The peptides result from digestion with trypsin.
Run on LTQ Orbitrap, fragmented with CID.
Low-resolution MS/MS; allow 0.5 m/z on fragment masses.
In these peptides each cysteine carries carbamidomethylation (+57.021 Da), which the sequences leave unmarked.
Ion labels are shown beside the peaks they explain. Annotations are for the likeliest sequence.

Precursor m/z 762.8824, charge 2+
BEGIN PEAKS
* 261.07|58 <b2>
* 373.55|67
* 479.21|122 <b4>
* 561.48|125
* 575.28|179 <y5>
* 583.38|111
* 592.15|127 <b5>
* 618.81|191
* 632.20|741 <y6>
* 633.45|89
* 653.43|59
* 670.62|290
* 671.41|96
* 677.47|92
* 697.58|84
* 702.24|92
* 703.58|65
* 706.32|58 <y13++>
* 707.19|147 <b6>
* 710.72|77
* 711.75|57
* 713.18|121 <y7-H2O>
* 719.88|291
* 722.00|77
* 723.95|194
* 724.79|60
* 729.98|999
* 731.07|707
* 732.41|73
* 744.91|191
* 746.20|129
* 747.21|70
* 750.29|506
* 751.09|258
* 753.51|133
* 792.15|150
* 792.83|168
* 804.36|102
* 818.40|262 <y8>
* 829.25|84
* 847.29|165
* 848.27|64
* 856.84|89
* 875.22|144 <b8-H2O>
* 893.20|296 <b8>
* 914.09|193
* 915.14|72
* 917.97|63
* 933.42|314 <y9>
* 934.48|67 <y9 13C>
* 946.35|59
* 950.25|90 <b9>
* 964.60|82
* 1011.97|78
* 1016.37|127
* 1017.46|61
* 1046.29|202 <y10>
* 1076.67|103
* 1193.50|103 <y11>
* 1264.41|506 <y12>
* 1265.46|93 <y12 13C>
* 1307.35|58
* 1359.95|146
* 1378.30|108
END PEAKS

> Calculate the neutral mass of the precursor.
Using (m/z − 1.00728) × 2, the mass is 1523.750 Da.

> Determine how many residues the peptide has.
A total of 14 residues.

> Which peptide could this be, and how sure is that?
1. LM(+15.99)AM(+15.99)IDSVGPMTVK	high

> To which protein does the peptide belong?
Testis-expressed protein 101 (Tex101, Q9JMI7), residues 194 to 207.

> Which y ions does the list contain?
y5, y6, y8, y9, y10, y11, y12 and y13.

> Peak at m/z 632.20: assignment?
m/z 632.20 corresponds to y6, i.e. the last 6 residues (GPMTVK), charge 1+.